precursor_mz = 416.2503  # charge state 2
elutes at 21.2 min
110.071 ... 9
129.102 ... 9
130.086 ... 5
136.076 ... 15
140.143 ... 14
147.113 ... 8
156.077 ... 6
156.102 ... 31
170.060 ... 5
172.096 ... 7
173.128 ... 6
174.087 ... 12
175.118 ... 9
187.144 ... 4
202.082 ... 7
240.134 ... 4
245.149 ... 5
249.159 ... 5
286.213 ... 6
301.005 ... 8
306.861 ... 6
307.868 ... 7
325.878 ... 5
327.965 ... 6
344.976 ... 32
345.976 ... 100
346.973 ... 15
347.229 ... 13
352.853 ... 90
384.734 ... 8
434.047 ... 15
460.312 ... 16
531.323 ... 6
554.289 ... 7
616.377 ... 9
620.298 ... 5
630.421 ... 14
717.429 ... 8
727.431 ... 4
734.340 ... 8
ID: NSGLLK(+72.02)K - low
Peak annotations:
y3	460.312
y5	630.421
y2	347.229
a2	174.087
y1-H2O	129.102
y1	147.113
b2	202.082
y1-NH3	130.086

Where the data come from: Sample: Frankliniella sp. BIOUG14947-G11. Whole thrips ground in liquid nitrogen, urea lysis, TCA precipitation, trypsin digestion, anti-L-lactyllysine antibody immunoaffinity enrichment; nanoLC reversed-phase C18, 60 min gradient, Orbitrap data-dependent MS/MS (HCD). Experimental condition: material: whole insect; extract: anti-lactyllysine immunoaffinity enrichment. Proteins were cut into peptides with trypsin. Acquisition: HCD on Q Exactive HF.